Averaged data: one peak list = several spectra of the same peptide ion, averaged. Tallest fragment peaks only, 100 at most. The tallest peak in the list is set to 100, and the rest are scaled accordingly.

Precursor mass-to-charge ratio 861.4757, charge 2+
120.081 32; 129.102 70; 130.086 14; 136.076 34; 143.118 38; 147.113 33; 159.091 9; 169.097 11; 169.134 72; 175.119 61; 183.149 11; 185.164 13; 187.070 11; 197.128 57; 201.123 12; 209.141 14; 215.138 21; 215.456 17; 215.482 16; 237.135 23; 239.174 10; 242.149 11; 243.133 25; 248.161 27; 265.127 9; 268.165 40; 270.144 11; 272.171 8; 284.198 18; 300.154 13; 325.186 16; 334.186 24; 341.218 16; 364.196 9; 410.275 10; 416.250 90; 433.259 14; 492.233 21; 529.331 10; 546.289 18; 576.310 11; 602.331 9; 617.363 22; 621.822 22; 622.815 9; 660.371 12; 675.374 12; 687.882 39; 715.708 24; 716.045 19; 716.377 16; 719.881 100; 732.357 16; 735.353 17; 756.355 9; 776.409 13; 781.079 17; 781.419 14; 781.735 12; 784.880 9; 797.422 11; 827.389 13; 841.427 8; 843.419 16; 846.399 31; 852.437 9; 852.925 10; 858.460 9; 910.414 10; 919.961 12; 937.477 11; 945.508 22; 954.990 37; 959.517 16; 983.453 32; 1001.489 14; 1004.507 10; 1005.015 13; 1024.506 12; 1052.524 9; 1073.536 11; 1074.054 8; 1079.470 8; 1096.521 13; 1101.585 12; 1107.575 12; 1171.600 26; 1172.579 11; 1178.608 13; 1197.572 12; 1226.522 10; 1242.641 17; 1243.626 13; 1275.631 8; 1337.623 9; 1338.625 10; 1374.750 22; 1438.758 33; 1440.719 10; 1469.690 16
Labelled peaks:
129.102,y1-H2O
130.086,y1-NH3
143.118,a2
147.113,y1
242.149,int. AGL
248.161,y2
268.165,int. PVA
270.144,int. PAT
284.198,b3
325.186,int. PVAG
341.218,int. VAGL
416.250,y4
529.331,y5
621.822,y12++
660.371,y6
687.882,y14-CH4SO++
719.881,y14++
797.422,y7
1001.489,y9
1171.600,y11
1242.641,y12
1243.626,y12 isotope
1374.750,y14-CH4SO
1438.758,y14
Possible peptides:
- AVIPVAGLGM[Oxidation]HMLPATK (confidence 0.98)
Mods: oxidation on M10; Chemical formula: C77H132N20O20S2; Theoretical neutral mass: 1720.9368 Da; Bonds covered: 10 of 16; Protein match: UTP--glucose-1-phosphate uridylyltransferase (galF, P0AAB6); Protein positions: 6-22; Protein's organism: Escherichia coli; Stretches of unproven order: A1-I3, P4-V5, G7-L8, G9-M10, P14-A15

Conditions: The sample comes from Escherichia coli. Fragmentation method: HCD.